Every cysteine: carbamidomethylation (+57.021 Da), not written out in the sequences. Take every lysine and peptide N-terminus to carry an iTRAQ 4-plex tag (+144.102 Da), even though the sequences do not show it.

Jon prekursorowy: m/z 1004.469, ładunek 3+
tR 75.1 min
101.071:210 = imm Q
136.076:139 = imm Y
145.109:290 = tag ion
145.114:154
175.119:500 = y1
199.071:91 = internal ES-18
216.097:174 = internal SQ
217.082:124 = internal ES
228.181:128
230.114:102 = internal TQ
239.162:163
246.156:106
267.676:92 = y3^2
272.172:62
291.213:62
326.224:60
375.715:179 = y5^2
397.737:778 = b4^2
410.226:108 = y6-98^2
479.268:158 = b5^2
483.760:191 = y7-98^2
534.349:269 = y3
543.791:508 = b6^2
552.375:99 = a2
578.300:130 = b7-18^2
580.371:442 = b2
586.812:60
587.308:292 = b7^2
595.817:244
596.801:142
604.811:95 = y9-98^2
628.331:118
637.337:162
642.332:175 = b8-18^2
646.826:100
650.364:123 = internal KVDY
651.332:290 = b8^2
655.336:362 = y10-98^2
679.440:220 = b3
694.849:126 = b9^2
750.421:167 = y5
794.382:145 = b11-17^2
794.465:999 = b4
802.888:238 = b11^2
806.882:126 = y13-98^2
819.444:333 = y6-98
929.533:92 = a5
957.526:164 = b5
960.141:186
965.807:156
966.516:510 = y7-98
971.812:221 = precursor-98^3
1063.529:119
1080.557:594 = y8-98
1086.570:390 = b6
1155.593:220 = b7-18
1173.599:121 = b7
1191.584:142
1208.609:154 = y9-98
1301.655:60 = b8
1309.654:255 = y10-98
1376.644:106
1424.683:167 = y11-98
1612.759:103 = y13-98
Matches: {"YKVDYESQSTDTQNFS[Phospho]SESKR": "98%"}
Formula: C117[13C]9H196N32[15N]3O48P
Share of listed intensity explained: 83%
Backbone bonds with an ion: 12 of 20
Neutral mass: 3010.385 Da
Residues the ladder does not order: Y1-K2, T10-D11, T12-S16, S17-E18, S19-K20

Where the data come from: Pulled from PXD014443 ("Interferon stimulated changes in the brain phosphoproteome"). This one is from Mus musculus. Experimental condition: material: primary astrocytes; extract: singly phosphorylated peptides; fraction: 2. The proteins had been digested by trypsin. Mass spectrometer: Q Exactive.